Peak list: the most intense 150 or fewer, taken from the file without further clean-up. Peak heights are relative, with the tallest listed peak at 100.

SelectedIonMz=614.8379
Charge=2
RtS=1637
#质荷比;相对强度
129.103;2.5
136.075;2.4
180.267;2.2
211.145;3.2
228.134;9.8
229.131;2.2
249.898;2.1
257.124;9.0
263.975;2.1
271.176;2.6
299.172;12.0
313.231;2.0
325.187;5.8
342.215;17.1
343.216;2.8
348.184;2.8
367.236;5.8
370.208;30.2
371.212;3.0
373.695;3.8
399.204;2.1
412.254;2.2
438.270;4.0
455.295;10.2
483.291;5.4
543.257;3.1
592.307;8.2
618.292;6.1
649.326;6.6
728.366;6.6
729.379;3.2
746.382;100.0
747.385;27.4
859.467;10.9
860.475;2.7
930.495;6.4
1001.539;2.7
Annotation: 348.18 (y4); 592.31 (y6); 649.33 (y7); 746.38 (y8); 373.70 (y8++); 859.47 (y9); 930.50 (y10); 1001.54 (y11); 228.13 (b3); 299.17 (b4); 370.21 (b5); 483.29 (b6); 129.10 (y1-H2O); 728.37 (y8-H2O); 271.18 (a4); 342.22 (a5); 455.30 (a6); 211.15 (int IP); 399.20 (int PGPF); 543.26 (int PGPFGS); 343.22 (a5 13C); 371.21 (b5 13C); 747.39 (y8 13C); 860.48 (y9 13C)
Hits:
  GGIAAIPGPFGSGK, very high
Modified residues: none | Theoretical neutral mass: 1227.6612 Da | Error: +0.1 ppm | Matched intensity: 85% | Backbone bonds with an ion: 7 of 13 | Protein match: V-type ATP synthase alpha chain (atpA, A0A4P9CF48) | Location: 226-239 | Organism: Eubacterium maltosivorans | Measured neutral mass: 1227.661 Da | Residues the ladder does not order: G1-I3, P9-F10, G11-K14

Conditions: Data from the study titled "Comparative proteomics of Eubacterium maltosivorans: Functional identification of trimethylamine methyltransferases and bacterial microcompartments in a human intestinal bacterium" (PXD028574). Organism(s): Eubacterium maltosivorans. Experimental condition: material: cells; medium: basal medium with 2.5 g/L peptone and 2.5 g/L yeast extract; treatment: betaine; dose: 20 mM; time: late exponential phase. The peptides come from proteins digested with trypsin. The mass spectrometer used was Orbitrap Exploris 480, with HCD as the fragmentation method.